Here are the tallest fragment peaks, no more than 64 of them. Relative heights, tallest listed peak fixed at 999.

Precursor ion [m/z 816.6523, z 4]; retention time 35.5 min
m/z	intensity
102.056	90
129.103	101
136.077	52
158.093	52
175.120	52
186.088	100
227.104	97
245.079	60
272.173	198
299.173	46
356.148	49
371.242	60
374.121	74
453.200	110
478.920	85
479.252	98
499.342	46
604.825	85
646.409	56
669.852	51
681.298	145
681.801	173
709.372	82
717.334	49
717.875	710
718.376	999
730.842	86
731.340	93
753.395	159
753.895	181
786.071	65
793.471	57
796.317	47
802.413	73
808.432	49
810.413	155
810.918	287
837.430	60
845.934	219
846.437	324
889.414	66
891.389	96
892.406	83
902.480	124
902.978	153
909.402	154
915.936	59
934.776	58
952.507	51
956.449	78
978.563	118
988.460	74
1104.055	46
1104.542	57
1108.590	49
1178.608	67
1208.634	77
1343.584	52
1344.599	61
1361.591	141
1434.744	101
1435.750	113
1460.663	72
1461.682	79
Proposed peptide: EDEVGEHLPPEEVLANAPETEGQFFKVPR - 99%
PTMs: none; Share of listed intensity explained: 84%; Bonds covered: 18 of 28; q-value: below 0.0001; Precursor neutral mass: 3262.580 Da; Order not shown by the fragments: E1-D2, V4-H7, P9-E12, P18-E19, T20-E21, G22-Q23
Matched peaks: 175.120 y1 | 272.173 y2 | 371.242 y3 | 499.342 y4 | 646.409 y5 | 793.471 y6 | 978.563 y8 | 1208.634 y10 | 604.825 y10^2 | 1434.744 y12 | 717.875 y12^2 | 478.920 y12^3 | 753.395 y13^2 | 810.413 y14^2 | 845.934 y15^2 | 902.480 y16^2 | 245.079 b2 | 374.121 b3 | 796.317 b7 | 909.402 b8 | 1361.591 b12 | 681.298 b12^2 | 1460.663 b13 | 730.842 b13^2 | 158.093 y1-17 | 709.372 y12-17^2 | 837.430 y15-17^2 | 891.389 b8-18 | 1343.584 b12-18 | 102.056 a1 | 186.088 internal AN | 227.104 internal PE | 299.173 internal LAN | 356.148 internal PEE | 453.200 internal PPEE | 479.252 y12^3 iso1 | 681.801 b12^2 iso1 | 718.376 y12^2 iso1 | 731.340 b13^2 iso1 | 753.895 y13^2 iso1 | 810.918 y14^2 iso1 | 846.437 y15^2 iso1 | 902.978 y16^2 iso1 | 1344.599 b12-18 iso1 | 1435.750 y12 iso1

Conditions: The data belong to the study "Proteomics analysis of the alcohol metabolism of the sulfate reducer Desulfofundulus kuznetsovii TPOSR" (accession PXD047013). The sample was prepared from Desulfofundulus sp. TPOSR. Conditions of this sample: strain: TPOSR (DSM 110707); genome: GCF_011393055.1; material: cells; treatment: lactate (20 mM) as electron donor; time: mid-exponential phase. The sample was digested using trypsin. The measurements used Orbitrap Exploris 480 as the mass spectrometer and HCD for fragmentation.